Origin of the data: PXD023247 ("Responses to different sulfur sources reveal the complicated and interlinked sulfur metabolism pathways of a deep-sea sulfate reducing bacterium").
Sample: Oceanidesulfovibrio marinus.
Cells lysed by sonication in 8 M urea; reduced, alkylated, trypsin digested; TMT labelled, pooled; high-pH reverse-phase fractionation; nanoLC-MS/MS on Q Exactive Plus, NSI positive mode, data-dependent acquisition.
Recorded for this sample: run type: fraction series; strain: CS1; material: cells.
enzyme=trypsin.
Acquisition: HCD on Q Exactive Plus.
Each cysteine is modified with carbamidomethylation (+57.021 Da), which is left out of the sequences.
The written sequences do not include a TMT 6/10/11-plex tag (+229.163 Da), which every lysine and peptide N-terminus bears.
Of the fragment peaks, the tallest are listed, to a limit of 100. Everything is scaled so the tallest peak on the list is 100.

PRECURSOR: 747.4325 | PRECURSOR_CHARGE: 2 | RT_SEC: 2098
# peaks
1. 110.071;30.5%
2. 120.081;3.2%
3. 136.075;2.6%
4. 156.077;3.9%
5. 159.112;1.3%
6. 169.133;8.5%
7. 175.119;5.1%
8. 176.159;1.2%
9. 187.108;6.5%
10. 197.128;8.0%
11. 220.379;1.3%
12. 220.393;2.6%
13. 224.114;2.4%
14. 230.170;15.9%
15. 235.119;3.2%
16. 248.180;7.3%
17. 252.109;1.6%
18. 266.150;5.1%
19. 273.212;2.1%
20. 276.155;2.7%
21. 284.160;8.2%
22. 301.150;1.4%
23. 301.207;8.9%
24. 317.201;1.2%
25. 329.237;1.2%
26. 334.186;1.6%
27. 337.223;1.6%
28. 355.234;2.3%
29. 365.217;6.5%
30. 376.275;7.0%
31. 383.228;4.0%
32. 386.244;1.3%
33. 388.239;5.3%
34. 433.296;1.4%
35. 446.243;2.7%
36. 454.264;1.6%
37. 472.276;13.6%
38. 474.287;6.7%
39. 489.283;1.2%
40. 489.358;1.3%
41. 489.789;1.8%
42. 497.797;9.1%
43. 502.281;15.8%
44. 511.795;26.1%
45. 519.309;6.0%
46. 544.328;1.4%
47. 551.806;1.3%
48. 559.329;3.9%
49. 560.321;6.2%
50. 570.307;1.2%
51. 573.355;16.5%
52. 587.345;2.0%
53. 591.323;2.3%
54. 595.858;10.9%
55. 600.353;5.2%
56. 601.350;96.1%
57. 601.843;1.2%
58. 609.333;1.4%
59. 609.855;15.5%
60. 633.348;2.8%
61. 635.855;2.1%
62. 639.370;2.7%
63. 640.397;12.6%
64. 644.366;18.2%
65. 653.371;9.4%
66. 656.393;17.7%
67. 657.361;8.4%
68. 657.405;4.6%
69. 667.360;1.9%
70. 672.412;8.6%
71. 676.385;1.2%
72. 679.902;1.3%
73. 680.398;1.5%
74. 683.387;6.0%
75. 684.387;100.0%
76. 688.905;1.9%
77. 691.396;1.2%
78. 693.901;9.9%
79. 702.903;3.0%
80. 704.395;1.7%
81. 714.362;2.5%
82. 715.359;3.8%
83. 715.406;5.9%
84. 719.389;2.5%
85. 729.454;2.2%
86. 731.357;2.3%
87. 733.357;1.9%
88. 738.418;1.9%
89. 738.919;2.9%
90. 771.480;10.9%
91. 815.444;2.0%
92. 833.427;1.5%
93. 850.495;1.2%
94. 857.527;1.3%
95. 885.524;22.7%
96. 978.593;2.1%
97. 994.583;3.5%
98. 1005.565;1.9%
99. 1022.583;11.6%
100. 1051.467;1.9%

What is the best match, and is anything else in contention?
* SELLVNHPVSVA - 0.99

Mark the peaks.
110.071: imm. H, 159.112: int(VS-CO), 169.133: int(PV-CO), 187.108: int(VS), 197.128: int(PV), 224.114: int(NH-CO), 230.170: whole tag, 235.119: int(HP), 252.109: int(NH), 266.150: int(PVS-H2O), 276.155: y3, 284.160: int(PVS), 317.201: b1, 334.186: int(HPV), 383.228: int(PVSV), 446.243: b2, 454.264: y5-H2O, 472.276: y5, 511.795: b7(2+), 551.806: b8-NH3(2+), 559.329: b3, 560.321: b8(2+), 591.323: y6-H2O, 609.333: y6, 609.855: b9(2+), 644.366: b10-H2O(2+), 653.371: b10(2+), 672.412: b4, 693.901: b11-H2O(2+), 702.903: b11(2+), 738.418: p-H2O(2+), 738.919: p-NH3(2+), 771.480: b5, 857.527: a6, 885.524: b6, 994.583: a7, 1022.583: b7